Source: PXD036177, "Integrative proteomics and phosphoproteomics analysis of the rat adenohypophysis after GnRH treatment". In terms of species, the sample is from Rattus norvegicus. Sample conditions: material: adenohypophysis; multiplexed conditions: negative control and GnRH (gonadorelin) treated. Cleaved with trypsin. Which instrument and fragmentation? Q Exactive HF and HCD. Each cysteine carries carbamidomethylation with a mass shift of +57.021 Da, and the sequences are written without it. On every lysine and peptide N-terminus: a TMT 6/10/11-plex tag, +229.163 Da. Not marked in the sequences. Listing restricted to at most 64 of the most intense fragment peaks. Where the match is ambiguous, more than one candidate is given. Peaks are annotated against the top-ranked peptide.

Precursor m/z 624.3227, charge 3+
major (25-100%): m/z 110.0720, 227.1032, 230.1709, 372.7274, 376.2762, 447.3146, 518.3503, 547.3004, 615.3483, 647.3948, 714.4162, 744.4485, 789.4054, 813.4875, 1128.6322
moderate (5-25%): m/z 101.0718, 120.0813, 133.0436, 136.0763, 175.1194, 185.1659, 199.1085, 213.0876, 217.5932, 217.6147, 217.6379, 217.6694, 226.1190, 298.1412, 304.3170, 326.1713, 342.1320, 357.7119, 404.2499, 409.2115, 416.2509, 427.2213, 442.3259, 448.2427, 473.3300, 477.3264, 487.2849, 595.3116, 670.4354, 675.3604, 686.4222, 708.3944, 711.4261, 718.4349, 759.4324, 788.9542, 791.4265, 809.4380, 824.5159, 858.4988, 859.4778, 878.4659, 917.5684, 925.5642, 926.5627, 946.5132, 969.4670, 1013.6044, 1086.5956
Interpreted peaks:
175.1194 → y1 +R
547.3004 → y4 +PQF
675.3604 → y5 +Q
789.4054 → y6 +N
448.2427 → b1 +W(+31.99)
595.3116 → b2 +F
708.3944 → b3 +L
809.4380 → b4 +T
969.4670 → b5 +C
791.4265 → b4-H2O
101.0718 → immonium Q
120.0813 → immonium F
133.0436 → immonium C(cam)
230.1709 → cleaved tag
Proposed sequence: W(+31.99)FLTCINQPQFR 40%
Observed mass: 1869.946 Da